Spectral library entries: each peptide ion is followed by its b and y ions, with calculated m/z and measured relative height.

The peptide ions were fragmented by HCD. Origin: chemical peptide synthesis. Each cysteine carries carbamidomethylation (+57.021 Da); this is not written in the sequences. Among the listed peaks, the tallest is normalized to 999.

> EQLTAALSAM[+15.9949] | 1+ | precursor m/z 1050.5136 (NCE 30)
- 166.053 : 383 (y1)
- 237.090 : 319 (y2)
- 258.108 : 680 (b2)
- 324.122 : 542 (y3)
- 437.206 : 404 (y4)
- 472.240 : 330 (b4)
- 508.244 : 351 (y5)
- 543.277 : 595 (b5)
- 614.314 : 999 (b6)
- 727.398 : 436 (b7)

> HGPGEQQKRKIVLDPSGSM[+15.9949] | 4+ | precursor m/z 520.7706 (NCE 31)
- 166.053 : 999 (y1)
- 195.088 : 338 (b2)
- 253.085 : 370 (y2)
- 310.107 : 81 (y3)
- 453.593 : 161 (b12+++)
- 478.204 : 81 (b5)
- 491.288 : 258 (b13+++)
- 492.273 : 48 (y13+++)
- 494.192 : 64 (y5)
- 529.630 : 709 (b14+++)
- 561.981 : 97 (b15+++)
- 573.810 : 32 (b10++)
- 590.992 : 451 (b16+++)
- 596.981 : 48 (y16+++)
- 609.999 : 838 (b17+++)
- 629.332 : 32 (y17+++)
- 630.352 : 48 (b11++)
- 639.010 : 822 (b18+++)
- 679.886 : 64 (b12++)
- 736.428 : 113 (b13++)
- 793.942 : 338 (b14++)
- 866.457 : 64 (y15++)

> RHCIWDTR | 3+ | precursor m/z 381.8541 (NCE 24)
- 147.587 : 80 (b2++)
- 175.119 : 50 (y1)
- 227.603 : 370 (b3++)
- 276.167 : 999 (y2)
- 284.145 : 90 (b4++)
- 289.140 : 20 (y4++)
- 294.167 : 220 (b2)
- 345.682 : 10 (y5++)
- 377.184 : 70 (b5++)
- 391.194 : 380 (y3)
- 425.697 : 30 (y6++)
- 434.698 : 180 (b6++)
- 454.198 : 519 (b3)
- 567.282 : 320 (b4)
- 577.273 : 839 (y4)
- 690.357 : 110 (y5)
- 850.388 : 50 (y6)

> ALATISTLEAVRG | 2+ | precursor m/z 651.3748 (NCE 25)
- 185.128 : 400 (b2)
- 232.140 : 80 (y2)
- 256.166 : 200 (b3)
- 331.209 : 50 (y3)
- 357.213 : 260 (b4)
- 402.246 : 100 (y4)
- 470.297 : 100 (b5)
- 473.272 : 20 (y9++)
- 531.289 : 220 (y5)
- 557.329 : 50 (b6)
- 559.314 : 50 (y11++)
- 644.373 : 170 (y6)
- 745.420 : 290 (y7)
- 832.452 : 999 (y8)
- 945.536 : 350 (y9)
- 971.541 : 30 (b10)
- 1046.584 : 320 (y10)
- 1117.621 : 300 (y11)